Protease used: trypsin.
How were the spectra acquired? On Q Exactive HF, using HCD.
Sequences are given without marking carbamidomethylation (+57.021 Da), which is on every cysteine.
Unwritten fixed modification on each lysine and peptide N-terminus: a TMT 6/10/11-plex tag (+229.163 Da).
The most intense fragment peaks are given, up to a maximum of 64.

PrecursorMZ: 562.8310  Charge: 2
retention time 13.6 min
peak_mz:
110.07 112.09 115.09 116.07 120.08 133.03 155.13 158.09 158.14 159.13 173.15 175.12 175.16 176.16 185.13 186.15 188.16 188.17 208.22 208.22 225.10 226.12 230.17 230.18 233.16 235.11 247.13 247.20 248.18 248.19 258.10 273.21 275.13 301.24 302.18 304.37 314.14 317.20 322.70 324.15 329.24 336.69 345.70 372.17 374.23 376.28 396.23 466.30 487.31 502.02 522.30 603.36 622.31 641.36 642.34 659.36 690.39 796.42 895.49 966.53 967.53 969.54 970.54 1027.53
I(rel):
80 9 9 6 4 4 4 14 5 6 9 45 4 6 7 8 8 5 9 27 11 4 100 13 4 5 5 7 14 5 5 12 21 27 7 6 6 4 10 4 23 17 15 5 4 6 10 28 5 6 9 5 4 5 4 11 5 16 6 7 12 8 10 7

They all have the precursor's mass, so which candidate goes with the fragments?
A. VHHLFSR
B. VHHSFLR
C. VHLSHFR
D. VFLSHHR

Candidate B. In terms of matched b and y ions, the counts are 7 for A, 9 for B, 5 for C and 3 for D.

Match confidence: almost certain
Annotation:
110.07,immonium H
112.09,immonium R-NH3
120.08,immonium F
158.09,y1-NH3
175.12,y1
230.17,tag ion
301.24,a1
329.24,b1
336.69,b4-H2O(2+)
345.70,b4(2+)
372.17,int. HSF
466.30,b2
522.30,y4
603.36,b3
641.36,y5-H2O
642.34,y5-NH3
659.36,y5
690.39,b4
796.42,y6